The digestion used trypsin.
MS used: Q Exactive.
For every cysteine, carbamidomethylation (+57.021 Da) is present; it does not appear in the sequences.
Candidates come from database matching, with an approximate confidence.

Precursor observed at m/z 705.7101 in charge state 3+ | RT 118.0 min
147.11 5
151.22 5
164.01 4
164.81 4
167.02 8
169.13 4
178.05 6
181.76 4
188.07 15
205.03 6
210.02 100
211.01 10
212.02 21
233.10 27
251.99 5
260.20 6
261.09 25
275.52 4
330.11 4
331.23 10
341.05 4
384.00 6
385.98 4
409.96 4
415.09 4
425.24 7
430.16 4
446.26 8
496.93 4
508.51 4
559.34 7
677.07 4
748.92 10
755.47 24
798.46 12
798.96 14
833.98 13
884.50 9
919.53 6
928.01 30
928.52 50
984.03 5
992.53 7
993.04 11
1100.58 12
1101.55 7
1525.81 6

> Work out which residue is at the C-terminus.
Lysine, i.e. K.

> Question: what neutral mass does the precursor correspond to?
Using (m/z − 1.00728) × 3, the mass is 2114.108 Da.

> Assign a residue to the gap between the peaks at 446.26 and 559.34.
Measured gap 113.08 versus residue mass 113.08: a match to leucine or isoleucine (L/I).

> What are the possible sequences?
MESTAVSREQLQPVLDALK
Confidence: 99%
Also possible: none in contention

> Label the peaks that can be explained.
y1 147.11; a2 233.10; y2 260.20; b2 261.09; b3-H2O 330.11; y3 331.23; int PVLD 425.24; y4 446.26; y5 559.34; y13++ 748.92; y7 755.47; y14++ 798.46; y14++ M+1 798.96; y15++ 833.98; y16++ 884.50; y17++ 928.01; y17++ M+1 928.52; y18-NH3++ 984.03; y18++ 992.53; y18++ M+1 993.04